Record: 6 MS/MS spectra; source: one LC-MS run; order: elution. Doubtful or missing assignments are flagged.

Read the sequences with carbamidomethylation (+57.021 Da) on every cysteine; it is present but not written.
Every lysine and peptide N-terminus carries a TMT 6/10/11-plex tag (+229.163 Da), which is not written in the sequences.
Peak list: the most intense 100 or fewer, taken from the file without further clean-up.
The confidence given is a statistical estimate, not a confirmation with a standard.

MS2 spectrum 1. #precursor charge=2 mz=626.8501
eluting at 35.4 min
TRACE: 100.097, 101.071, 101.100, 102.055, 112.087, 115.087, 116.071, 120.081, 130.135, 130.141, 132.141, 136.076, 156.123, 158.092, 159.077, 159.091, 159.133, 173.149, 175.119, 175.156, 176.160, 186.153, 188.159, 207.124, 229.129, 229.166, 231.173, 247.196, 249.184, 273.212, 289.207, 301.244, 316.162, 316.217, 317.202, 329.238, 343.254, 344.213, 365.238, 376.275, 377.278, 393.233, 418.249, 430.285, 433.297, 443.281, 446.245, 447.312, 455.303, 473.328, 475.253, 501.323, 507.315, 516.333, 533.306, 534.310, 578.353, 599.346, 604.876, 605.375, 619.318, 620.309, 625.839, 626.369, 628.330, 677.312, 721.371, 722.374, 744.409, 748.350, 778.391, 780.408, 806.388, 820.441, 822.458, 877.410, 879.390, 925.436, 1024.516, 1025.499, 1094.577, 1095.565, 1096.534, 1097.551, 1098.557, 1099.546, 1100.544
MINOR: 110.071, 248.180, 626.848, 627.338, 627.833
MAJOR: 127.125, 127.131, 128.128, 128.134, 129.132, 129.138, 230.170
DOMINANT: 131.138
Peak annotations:
* 376.275 = y1 +K
* 447.312 = y2 +A
* 317.202 = b1 +S
* 446.245 = b2 +E
* 620.309 = b4 +SS
* 806.388 = b5 +W
* 430.285 = y2-17
* 289.207 = a1
* 418.249 = a2
* 778.391 = a5
* 626.848 = parent(2+)
* 102.055 = imm(E)
* 159.091 = imm(W)
* 230.170 = tag ion
* 127.125 = reporter ion
* 127.131 = reporter ion
* 128.128 = reporter ion
* 128.134 = reporter ion
* 129.132 = reporter ion
* 129.138 = reporter ion
* 130.135 = reporter ion
* 130.141 = reporter ion
* 131.138 = reporter ion
* 132.141 = reporter ion isotope
* 231.173 = tag ion isotope
* 377.278 = y1 isotope
Best match: SESSWAK, 35%; anything else, 65%

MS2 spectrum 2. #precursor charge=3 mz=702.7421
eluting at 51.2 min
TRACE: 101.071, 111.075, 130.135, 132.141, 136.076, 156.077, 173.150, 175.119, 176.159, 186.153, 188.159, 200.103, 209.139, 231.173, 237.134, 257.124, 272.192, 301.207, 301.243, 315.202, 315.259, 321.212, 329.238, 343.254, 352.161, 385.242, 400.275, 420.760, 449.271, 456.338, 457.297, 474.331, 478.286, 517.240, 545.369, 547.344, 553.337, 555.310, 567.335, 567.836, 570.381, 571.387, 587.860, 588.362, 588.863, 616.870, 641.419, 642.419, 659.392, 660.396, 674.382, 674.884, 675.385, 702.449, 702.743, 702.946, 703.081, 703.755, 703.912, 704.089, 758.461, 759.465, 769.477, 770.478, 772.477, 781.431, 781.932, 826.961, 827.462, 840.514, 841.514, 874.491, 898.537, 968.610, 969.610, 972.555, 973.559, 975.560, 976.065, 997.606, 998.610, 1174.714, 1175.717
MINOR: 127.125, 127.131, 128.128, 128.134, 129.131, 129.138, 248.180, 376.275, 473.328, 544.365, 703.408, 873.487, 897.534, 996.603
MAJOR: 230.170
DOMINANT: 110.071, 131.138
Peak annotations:
* 376.275 = y1 +K
* 473.328 = y2 +P
* 544.365 = y3 +A
* 659.392 = y4 +D
* 758.461 = y5 +V
* 873.487 = y6 +D
* 972.555 = y7 +V
* 555.310 = y8(2+) +H
* 329.238 = b1 +V
* 457.297 = b2 +Q
* 570.381 = b3 +I
* 641.419 = b4 +A
* 769.477 = b5 +Q
* 840.514 = b6 +A
* 897.534 = b7 +G
* 996.603 = b8 +V
* 567.335 = b9(2+) +H
* 616.870 = b10(2+) +V
* 674.382 = b11(2+) +D
* 781.431 = b13(2+) +VD
* 301.243 = a1
* 968.610 = a8
* 200.103 = int. AQ
* 209.139 = int. VH-28
* 237.134 = int. VH
* 257.124 = int. QAG
* 352.161 = int. HVD
* 101.071 = imm(Q)
* 110.071 = imm(H)
* 230.170 = tag ion
* 127.125 = reporter ion
* 127.131 = reporter ion
* 128.128 = reporter ion
* 128.134 = reporter ion
* 129.131 = reporter ion
* 129.138 = reporter ion
* 130.135 = reporter ion
* 131.138 = reporter ion
* 111.075 = imm(H) isotope
* 132.141 = reporter ion isotope
* 231.173 = tag ion isotope
* 474.331 = y2 isotope
* 545.369 = y3 isotope
* 567.836 = b9(2+) isotope
* 571.387 = b3 isotope
* 642.419 = b4 isotope
* 660.396 = y4 isotope
* 674.884 = b11(2+) isotope
* 675.385 = b11(2+) 2nd isotope
* 759.465 = y5 isotope
* 770.478 = b5 isotope
* 781.932 = b13(2+) isotope
* 841.514 = b6 isotope
* 874.491 = y6 isotope
* 898.537 = b7 isotope
* 969.610 = a8 isotope
* 973.559 = y7 isotope
* 997.606 = b8 isotope
* 998.610 = b8 2nd isotope
Best match: VQIAQAGVHVDVDAPK via the M+1 peak, 99%
Elemental formula: C88[13C]8H159N23[15N]2O27; Calculated mass: 2104.2046 Da; Source protein: Keratin 18a, tandem duplicate 2 (LOC100692359, I3JRH4); Position in protein: 228-243; Species: Oreochromis niloticus

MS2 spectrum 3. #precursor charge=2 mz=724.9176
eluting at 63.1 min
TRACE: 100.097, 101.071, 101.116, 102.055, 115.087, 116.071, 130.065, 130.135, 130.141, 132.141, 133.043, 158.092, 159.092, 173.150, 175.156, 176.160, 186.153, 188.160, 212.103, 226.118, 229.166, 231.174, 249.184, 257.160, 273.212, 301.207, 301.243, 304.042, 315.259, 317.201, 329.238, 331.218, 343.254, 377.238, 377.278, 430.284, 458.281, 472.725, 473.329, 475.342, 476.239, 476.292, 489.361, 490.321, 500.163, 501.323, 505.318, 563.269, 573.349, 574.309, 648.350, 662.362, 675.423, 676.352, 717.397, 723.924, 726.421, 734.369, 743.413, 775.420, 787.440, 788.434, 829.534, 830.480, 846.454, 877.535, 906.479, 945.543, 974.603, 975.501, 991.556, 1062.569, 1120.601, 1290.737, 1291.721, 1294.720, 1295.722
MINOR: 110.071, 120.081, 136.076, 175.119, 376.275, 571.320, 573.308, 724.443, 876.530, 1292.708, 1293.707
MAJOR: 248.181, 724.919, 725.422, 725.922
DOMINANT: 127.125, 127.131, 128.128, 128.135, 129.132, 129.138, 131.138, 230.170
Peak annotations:
* 175.119 = y1 +R
* 876.530 = y8
* 991.556 = y9 +N[Deamidated]
* 1120.601 = y10 +E
* 329.238 = b1 +V
* 458.281 = b2 +E
* 573.308 = b3 +N[Deamidated]
* 743.413 = b5 +GL
* 906.479 = b6 +Y
* 1062.569 = b8 +VG
* 158.092 = y1-17
* 257.160 = y2-17
* 301.243 = a1
* 430.284 = a2
* 724.919 = parent(2+)
* 102.055 = imm(E)
* 136.076 = imm(Y)
* 230.170 = tag ion
* 127.125 = reporter ion
* 127.131 = reporter ion
* 128.128 = reporter ion
* 128.135 = reporter ion
* 129.132 = reporter ion
* 129.138 = reporter ion
* 130.135 = reporter ion
* 130.141 = reporter ion
* 131.138 = reporter ion
* 132.141 = reporter ion isotope
* 231.174 = tag ion isotope
* 574.309 = b3 isotope
* 725.422 = parent(2+) isotope
* 725.922 = parent(2+) 2nd isotope
* 726.421 = parent(2+) 3rd isotope
* 877.535 = y8 isotope
Best match: VEN[Deamidated]GLYVGIVR, 99%
Elemental formula: C63[13C]4H110N15[15N]O19; Calculated mass: 1447.8238 Da; Precursor mass error: -2.2 ppm; Source protein: Fibulin-1 (FBLN1, A0A669EUS3); Position in protein: 633-643; Species: Oreochromis niloticus

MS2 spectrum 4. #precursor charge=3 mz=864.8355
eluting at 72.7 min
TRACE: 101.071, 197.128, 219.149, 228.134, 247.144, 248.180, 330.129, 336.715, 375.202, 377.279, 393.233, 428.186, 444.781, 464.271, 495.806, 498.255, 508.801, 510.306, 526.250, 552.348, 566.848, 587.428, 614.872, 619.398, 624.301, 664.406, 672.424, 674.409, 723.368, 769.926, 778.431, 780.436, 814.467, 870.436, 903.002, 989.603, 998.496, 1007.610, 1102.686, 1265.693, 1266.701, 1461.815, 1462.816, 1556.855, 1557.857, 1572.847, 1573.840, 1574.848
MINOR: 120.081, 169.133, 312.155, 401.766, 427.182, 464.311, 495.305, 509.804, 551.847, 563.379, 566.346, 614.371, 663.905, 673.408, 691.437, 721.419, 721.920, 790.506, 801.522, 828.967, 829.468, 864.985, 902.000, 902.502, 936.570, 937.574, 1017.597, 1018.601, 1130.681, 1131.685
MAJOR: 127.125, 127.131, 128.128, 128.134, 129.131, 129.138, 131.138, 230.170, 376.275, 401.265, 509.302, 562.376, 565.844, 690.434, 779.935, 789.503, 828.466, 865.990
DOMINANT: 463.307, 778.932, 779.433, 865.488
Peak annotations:
* 376.275 = y1 +K
* 463.307 = y2 +S
* 562.376 = y3 +V
* 690.434 = y4 +Q
* 789.503 = y5 +V
* 936.570 = y6 +F
* 1265.693 = y9 +DDV
* 1461.815 = y11 +PV
* 587.428 = b1 +K
* 801.522 = b3 +VD
* 401.265 = b3(2+)
* 444.781 = b4(2+) +S
* 1017.597 = b5 +E
* 509.302 = b5(2+)
* 1130.681 = b6 +L
* 565.844 = b6(2+)
* 614.371 = b7(2+) +P
* 663.905 = b8(2+) +V
* 721.419 = b9(2+) +D
* 1556.855 = b10 +D
* 778.932 = b10(2+)
* 828.466 = b11(2+) +V
* 902.000 = b12(2+) +F
* 672.424 = y4-18
* 673.408 = y4-17
* 336.715 = y4-18(2+)
* 769.926 = b10-18(2+)
* 989.603 = a5
* 1102.686 = a6
* 169.133 = int. PV-28
* 197.128 = int. PV
* 219.149 = int. VF-28
* 228.134 = int. VQ
* 247.144 = int. VF
* 312.155 = int. PVD
* 330.129 = int. VDD
* 375.202 = int. FVQ
* 427.182 = int. PVDD
* 526.250 = int. PVDDV
* 101.071 = imm(Q)
* 120.081 = imm(F)
* 230.170 = tag ion
* 127.125 = reporter ion
* 127.131 = reporter ion
* 128.128 = reporter ion
* 128.134 = reporter ion
* 129.131 = reporter ion
* 129.138 = reporter ion
* 131.138 = reporter ion
* 377.279 = y1 isotope
* 401.766 = b3(2+) isotope
* 428.186 = int. PVDD isotope
* 464.311 = y2 isotope
* 509.804 = b5(2+) isotope
* 510.306 = b5(2+) 2nd isotope
* 563.379 = y3 isotope
* 566.346 = b6(2+) isotope
* 566.848 = b6(2+) 2nd isotope
* 614.872 = b7(2+) isotope
* 664.406 = b8(2+) isotope
* 674.409 = y4-17 isotope
* 691.437 = y4 isotope
* 721.920 = b9(2+) isotope
* 779.433 = b10(2+) isotope
* 779.935 = b10(2+) 2nd isotope
* 780.436 = b10(2+) 3rd isotope
* 790.506 = y5 isotope
* 828.967 = b11(2+) isotope
* 829.468 = b11(2+) 2nd isotope
* 902.502 = b12(2+) isotope
* 903.002 = b12(2+) 2nd isotope
* 937.574 = y6 isotope
* 1018.601 = b5 isotope
* 1131.685 = b6 isotope
* 1266.701 = y9 isotope
* 1462.816 = y11 isotope
* 1557.857 = b10 isotope
Best match: KVDSELPVDDVFVQVSK via the M+1 peak, 99%
Elemental formula: C109[13C]12H198N23[15N]3O35; Calculated mass: 2590.4827 Da; Source protein: Adenylate kinase isoenzyme 1 (AK1, I3KCM4); Position in protein: 174-190; Species: Oreochromis niloticus

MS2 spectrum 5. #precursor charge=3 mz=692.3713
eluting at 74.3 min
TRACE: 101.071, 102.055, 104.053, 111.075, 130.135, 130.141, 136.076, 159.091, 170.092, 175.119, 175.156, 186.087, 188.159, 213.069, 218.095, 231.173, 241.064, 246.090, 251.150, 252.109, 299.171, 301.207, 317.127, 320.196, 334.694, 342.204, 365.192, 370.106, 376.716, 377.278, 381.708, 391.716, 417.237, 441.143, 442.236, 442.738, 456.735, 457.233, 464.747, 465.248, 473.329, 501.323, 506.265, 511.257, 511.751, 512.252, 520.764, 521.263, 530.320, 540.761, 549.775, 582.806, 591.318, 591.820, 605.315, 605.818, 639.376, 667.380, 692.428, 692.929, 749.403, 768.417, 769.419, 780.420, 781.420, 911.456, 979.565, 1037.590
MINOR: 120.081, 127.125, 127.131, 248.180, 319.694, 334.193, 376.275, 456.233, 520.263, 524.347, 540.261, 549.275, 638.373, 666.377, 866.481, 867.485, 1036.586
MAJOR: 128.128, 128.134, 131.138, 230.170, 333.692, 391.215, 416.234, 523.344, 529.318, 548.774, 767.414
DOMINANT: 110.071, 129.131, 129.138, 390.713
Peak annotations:
* 376.275 = y1 +K
* 523.344 = y2 +F
* 638.373 = y3 +D
* 767.414 = y4 +E
* 866.481 = y5 +V
* 979.565 = y6 +L
* 1036.586 = y7 +G
* 301.207 = b1 +A
* 416.234 = b2 +D
* 529.318 = b3 +L
* 666.377 = b4 +H
* 333.692 = b4(2+)
* 780.420 = b5 +N
* 390.713 = b5(2+)
* 911.456 = b6 +M
* 456.233 = b6(2+)
* 520.263 = b7(2+) +Q
* 548.774 = b8(2+) +G
* 605.315 = b9(2+) +L
* 749.403 = y4-18
* 381.708 = b5-18(2+)
* 511.257 = b7-18(2+)
* 511.751 = b7-17(2+)
* 540.261 = b8-17(2+)
* 501.323 = a3
* 186.087 = int. QG
* 218.095 = int. NM-28
* 246.090 = int. NM
* 251.150 = int. LH
* 252.109 = int. HN
* 299.171 = int. QGL
* 317.127 = int. MQG
* 342.204 = int. LVE
* 365.192 = int. LHN
* 101.071 = imm(Q)
* 102.055 = imm(E)
* 104.053 = imm(M)
* 110.071 = imm(H)
* 120.081 = imm(F)
* 230.170 = tag ion
* 127.125 = reporter ion
* 127.131 = reporter ion
* 128.128 = reporter ion
* 128.134 = reporter ion
* 129.131 = reporter ion
* 129.138 = reporter ion
* 130.135 = reporter ion
* 130.141 = reporter ion
* 131.138 = reporter ion
* 111.075 = imm(H) isotope
* 231.173 = tag ion isotope
* 334.193 = b4(2+) isotope
* 334.694 = b4(2+) 2nd isotope
* 377.278 = y1 isotope
* 391.215 = b5(2+) isotope
* 391.716 = b5(2+) 2nd isotope
* 417.237 = b2 isotope
* 456.735 = b6(2+) isotope
* 457.233 = b6(2+) 2nd isotope
* 512.252 = b7-17(2+) isotope
* 520.764 = b7(2+) isotope
* 521.263 = b7(2+) 2nd isotope
* 524.347 = y2 isotope
* 530.320 = b3 isotope
* 540.761 = b8-17(2+) isotope
* 549.275 = b8(2+) isotope
* 549.775 = b8(2+) 2nd isotope
* 605.818 = b9(2+) isotope
* 639.376 = y3 isotope
* 667.380 = b4 isotope
* 768.417 = y4 isotope
* 769.419 = y4 2nd isotope
* 781.420 = b5 isotope
* 867.485 = y5 isotope
* 1037.590 = y7 isotope
Best match: ADLHNMQGLVEDFK, 99%
Elemental formula: C86[13C]8H149N21[15N]2O27S; Calculated mass: 2074.0923 Da; Precursor mass error: -0.1 ppm; Source protein: Keratin 8 (krt8, I3JRI8); Position in protein: 184-197; Species: Oreochromis niloticus

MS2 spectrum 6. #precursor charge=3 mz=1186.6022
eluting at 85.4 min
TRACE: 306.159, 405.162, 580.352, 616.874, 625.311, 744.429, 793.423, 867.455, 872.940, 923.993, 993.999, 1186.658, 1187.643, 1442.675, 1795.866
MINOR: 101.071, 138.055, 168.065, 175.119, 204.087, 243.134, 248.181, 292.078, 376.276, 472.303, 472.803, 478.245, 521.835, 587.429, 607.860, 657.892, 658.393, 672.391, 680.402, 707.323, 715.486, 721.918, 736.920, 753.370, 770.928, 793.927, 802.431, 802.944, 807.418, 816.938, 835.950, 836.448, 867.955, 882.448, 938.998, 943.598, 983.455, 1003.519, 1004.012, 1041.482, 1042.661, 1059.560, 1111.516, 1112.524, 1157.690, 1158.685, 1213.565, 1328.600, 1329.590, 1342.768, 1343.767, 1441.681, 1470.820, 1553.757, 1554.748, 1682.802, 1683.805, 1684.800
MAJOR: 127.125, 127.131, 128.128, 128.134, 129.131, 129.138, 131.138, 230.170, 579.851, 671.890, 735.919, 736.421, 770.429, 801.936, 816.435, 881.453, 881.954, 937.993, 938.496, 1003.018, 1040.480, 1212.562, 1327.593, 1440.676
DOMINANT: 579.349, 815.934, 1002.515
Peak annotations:
* 175.119 = y1 +R
* 306.159 = y2 +M
* 478.245 = y4 +TA
* 625.311 = y5 +F
* 753.370 = y6 +Q
* 983.455 = y8 +TE
* 1040.480 = y9 +G
* 1111.516 = y10 +A
* 1212.562 = y11 +T
* 1327.593 = y12 +D
* 1440.676 = y13 +L
* 1553.757 = y14 +I
* 1682.802 = y15 +E
* 587.429 = b1 +K
* 715.486 = b2 +Q
* 943.598 = b4 +VE
* 472.303 = b4(2+)
* 1042.661 = b5 +V
* 521.835 = b5(2+)
* 1157.690 = b6 +D
* 579.349 = b6(2+)
* 607.860 = b7(2+) +G
* 1342.768 = b8 +Q
* 671.890 = b8(2+)
* 1470.820 = b9 +Q
* 735.919 = b9(2+)
* 815.934 = b10(2+) +C
* 881.453 = b11(2+) +M
* 937.993 = b12(2+) +L
* 1002.515 = b13(2+) +E
* 807.418 = b10-17(2+)
* 872.940 = b11-17(2+)
* 993.999 = b13-17(2+)
* 243.134 = int. LE
* 292.078 = int. CM
* 405.162 = int. CML
* 101.071 = imm(Q)
* 230.170 = tag ion
* 127.125 = reporter ion
* 127.131 = reporter ion
* 128.128 = reporter ion
* 128.134 = reporter ion
* 129.131 = reporter ion
* 129.138 = reporter ion
* 131.138 = reporter ion
* 472.803 = b4(2+) isotope
* 579.851 = b6(2+) isotope
* 580.352 = b6(2+) 2nd isotope
* 672.391 = b8(2+) isotope
* 736.421 = b9(2+) isotope
* 736.920 = b9(2+) 2nd isotope
* 816.435 = b10(2+) isotope
* 816.938 = b10(2+) 2nd isotope
* 881.954 = b11(2+) isotope
* 938.496 = b12(2+) isotope
* 938.998 = b12(2+) 2nd isotope
* 1003.018 = b13(2+) isotope
* 1003.519 = b13(2+) 2nd isotope
* 1004.012 = b13(2+) 3rd isotope
* 1041.482 = y9 isotope
* 1112.524 = y10 isotope
* 1158.685 = b6 isotope
* 1213.565 = y11 isotope
* 1328.600 = y12 isotope
* 1343.767 = b8 isotope
* 1441.681 = y13 isotope
* 1442.675 = y13 2nd isotope
* 1554.748 = y14 isotope
* 1683.805 = y15 isotope
* 1684.800 = y15 2nd isotope
Best match: KQVEVDGQQCMLEILDTAGTEQFTAMR via the M+1 peak, 99%
Elemental formula: C145[13C]8H252N38[15N]2O50S3; Calculated mass: 3555.7777 Da

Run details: Source organism: Oreochromis niloticus niloticus. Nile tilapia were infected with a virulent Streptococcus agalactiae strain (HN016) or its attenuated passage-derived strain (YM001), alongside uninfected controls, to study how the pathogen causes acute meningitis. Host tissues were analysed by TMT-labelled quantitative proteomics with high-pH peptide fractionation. Recorded for this sample: fraction: 10. Enzyme: trypsin. Run on Q Exactive, fragmented with HCD.